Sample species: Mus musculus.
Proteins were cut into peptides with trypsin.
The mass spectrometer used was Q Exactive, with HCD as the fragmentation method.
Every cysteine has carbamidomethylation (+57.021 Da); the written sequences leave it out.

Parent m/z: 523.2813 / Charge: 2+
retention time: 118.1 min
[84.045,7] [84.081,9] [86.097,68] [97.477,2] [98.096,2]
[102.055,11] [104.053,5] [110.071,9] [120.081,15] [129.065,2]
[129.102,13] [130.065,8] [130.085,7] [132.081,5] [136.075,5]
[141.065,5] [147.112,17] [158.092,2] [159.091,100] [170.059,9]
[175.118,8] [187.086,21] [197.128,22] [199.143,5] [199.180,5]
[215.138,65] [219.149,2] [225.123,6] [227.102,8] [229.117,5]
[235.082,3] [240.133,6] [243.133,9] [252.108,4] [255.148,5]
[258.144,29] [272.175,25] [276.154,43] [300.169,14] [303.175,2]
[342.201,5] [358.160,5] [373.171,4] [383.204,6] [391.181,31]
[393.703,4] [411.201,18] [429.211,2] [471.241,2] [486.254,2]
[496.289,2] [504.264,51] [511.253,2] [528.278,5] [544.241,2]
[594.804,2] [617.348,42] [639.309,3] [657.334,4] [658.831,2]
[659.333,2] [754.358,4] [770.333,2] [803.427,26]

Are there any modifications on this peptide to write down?
No reportable modification.

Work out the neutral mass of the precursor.
By the relation M = (m/z − 1.00728) × 2, M is 1044.548 Da.

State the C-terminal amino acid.
K (lysine).

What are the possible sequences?
ELWIIDEK - confident, 99%

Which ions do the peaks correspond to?
159.091: imm(W)
86.097: imm(L/I)
215.138: a2
504.264: y4
276.154: y2
617.348: y5
391.181: y3
258.144: y2-18
803.427: y6
411.201: b3-18
147.112: y1
300.169: y5-18^2
129.102: y1-18
102.055: a1
84.081: imm(K-17)
243.133: b2
84.045: imm(E-18)
130.085: y1-17
225.123: b2-18
342.201: internal-IID
229.117: internal-ID
528.278: internal-WIID
358.160: internal-IDE
393.703: y6-17^2
373.171: y3-18
429.211: b3
471.241: internal-IIDE
486.254: y4-18

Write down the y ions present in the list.
y1, y2, y3, y4, y5 and y6.